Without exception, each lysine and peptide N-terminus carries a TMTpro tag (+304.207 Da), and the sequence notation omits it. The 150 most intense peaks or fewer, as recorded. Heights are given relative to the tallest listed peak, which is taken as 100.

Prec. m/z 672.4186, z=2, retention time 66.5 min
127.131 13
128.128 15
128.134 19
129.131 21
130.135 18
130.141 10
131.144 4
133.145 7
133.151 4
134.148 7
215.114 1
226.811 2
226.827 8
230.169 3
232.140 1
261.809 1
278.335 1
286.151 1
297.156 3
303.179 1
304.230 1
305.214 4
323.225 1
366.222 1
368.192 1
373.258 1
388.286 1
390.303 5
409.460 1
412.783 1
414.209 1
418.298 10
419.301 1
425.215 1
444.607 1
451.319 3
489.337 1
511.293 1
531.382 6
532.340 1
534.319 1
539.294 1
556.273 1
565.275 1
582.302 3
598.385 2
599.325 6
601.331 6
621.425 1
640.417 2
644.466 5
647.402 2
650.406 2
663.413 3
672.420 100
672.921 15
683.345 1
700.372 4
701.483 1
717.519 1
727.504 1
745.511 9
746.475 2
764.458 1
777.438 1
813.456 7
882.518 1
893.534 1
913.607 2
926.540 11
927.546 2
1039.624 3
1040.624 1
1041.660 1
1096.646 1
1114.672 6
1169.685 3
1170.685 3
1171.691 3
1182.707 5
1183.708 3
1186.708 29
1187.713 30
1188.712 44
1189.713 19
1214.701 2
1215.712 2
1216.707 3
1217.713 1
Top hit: LLLTPAQAGR
Posterior probability: 0.99
Elemental formula: C54[13C]7H107N15[15N]2O16 | Monoisotopic mass: 1342.8257 Da | Mass error: -2.3 ppm | Matched intensity: 61% | Cleavages seen: 7 of 9 | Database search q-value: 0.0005 | Taxon: Bdellovibrio bacteriovorus | Order not fixed by the main ion series: P5-A6, G9-R10
Ion assignments: 127.131 -> tag reporter, 128.128 -> tag reporter, 128.134 -> tag reporter, 129.131 -> tag reporter, 130.135 -> tag reporter, 130.141 -> tag reporter, 131.144 -> tag reporter, 133.145 -> tag reporter, 133.151 -> tag reporter, 134.148 -> tag reporter, 215.114 -> y(2)-NH3, 232.140 -> y(2), 286.151 -> y(3)-NH3, 297.156 -> internal PAQ, 303.179 -> y(3), 305.214 -> tag ion, 368.192 -> internal PAQA, 390.303 -> a(1), 414.209 -> y(4)-NH3, 418.298 -> b(1), 419.301 -> b(1) isotope, 425.215 -> internal PAQAG, 531.382 -> b(2), 582.302 -> y(6)-NH3, 599.325 -> y(6), 644.466 -> b(3), 663.413 -> parent-H2O(2+), 672.420 -> parent(2+), 672.921 -> parent(2+) isotope, 683.345 -> y(7)-NH3, 700.372 -> y(7), 717.519 -> a(4), 727.504 -> b(4)-H2O, 745.511 -> b(4), 813.456 -> y(8), 913.607 -> b(6), 926.540 -> y(9), 927.546 -> y(9) isotope, 1041.660 -> b(7)

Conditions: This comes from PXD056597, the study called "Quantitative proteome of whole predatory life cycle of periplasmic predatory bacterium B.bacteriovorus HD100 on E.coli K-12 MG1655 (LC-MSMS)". The sample material stems from Bdellovibrio bacteriovorus HD100. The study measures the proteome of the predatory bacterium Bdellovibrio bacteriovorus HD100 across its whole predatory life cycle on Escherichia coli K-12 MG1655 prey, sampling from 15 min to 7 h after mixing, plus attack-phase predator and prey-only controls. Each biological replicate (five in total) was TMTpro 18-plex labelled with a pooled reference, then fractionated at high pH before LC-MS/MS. The sample: strain: HD100 and K-12 MG1655; material: cell pellet; genotype: wild type; medium: Ca/HEPES buffer. The digest was prepared with trypsin. Data acquired on Orbitrap Fusion Lumos.